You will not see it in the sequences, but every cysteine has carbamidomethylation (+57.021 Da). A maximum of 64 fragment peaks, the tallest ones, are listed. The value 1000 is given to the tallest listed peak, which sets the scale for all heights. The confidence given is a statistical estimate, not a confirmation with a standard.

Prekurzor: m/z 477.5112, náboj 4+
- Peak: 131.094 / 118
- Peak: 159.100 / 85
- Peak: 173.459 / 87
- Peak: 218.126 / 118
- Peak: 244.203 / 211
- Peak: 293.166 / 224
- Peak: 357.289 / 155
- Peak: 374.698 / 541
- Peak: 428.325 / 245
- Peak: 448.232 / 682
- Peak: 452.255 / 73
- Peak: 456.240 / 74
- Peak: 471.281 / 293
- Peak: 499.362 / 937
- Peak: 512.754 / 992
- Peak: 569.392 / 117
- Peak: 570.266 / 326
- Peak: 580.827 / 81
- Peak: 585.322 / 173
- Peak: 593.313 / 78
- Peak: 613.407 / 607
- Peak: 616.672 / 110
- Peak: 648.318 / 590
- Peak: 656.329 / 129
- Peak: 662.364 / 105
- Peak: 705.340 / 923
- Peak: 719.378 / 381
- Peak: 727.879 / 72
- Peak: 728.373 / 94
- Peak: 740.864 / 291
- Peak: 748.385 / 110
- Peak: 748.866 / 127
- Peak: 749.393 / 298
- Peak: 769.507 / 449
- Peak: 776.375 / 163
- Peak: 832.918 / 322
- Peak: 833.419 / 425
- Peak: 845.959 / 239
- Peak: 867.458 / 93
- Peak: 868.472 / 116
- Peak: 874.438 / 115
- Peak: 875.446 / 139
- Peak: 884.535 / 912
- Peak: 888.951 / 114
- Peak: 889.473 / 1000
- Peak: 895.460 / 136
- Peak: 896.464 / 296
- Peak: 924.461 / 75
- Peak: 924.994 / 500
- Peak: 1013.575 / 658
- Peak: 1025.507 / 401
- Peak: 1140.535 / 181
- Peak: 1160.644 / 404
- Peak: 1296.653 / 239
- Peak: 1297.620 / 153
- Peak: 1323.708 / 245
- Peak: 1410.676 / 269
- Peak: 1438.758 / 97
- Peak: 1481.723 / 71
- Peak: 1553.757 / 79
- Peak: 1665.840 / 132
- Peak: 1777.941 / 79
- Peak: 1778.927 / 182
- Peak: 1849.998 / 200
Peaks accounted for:
| m/z | ion |
|---|---|
| 131.094 | z1 |
| 218.126 | z2 |
| 244.203 | c2 |
| 293.166 | z5 2+ |
| 357.289 | c3 |
| 374.698 | z6 2+ |
| 428.325 | c4 |
| 448.232 | z7 2+ |
| 471.281 | z4 |
| 499.362 | c5 |
| 512.754 | z8 2+ |
| 570.266 | z9 2+ |
| 580.827 | c10 2+ |
| 585.322 | z5 |
| 593.313 | c15 3+ |
| 613.407 | c6 |
| 648.318 | z10 2+ |
| 662.364 | c11 2+ |
| 705.340 | z11 2+ |
| 719.378 | c12 2+ |
| 740.864 | z12 2+ |
| 748.385 | z6 |
| 749.393 | z6+H |
| 769.507 | c7 |
| 776.375 | z13 2+ |
| 832.918 | z14 2+ |
| 833.419 | z14 2+ isotope |
| 845.959 | c14 2+ |
| 884.535 | c8 |
| 889.473 | c15 2+ |
| 895.460 | z7 |
| 896.464 | z7+H |
| 1013.575 | c9 |
| 1025.507 | z8+H |
| 1140.535 | z9+H |
| 1160.644 | c10 |
| 1323.708 | c11 |
| 1410.676 | z11+H |
| 1481.723 | z12+H |
| 1665.840 | z14+H |
| 1777.941 | c15 |
| 1778.927 | z15+H |
Match: LILAANRDEFYNRPSK, 99%
Modified residues: none | Precursor mass error: +5.0 ppm | Matched intensity: 84% | Organism: Mus musculus | Measured neutral mass: 1906.016 Da

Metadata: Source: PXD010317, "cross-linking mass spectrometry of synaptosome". The origin of the sample is Mus musculus. Conditions of this sample: run type: fraction series; strain: C57BL/6; material: cerebellum; extract: synaptosome fraction; treatment: DSSO cross-linking; fraction: SCX fraction 19. Peptides were generated by digestion with trypsin. Spectra were acquired by ETD fragmentation; the instrument was LTQ Orbitrap Elite.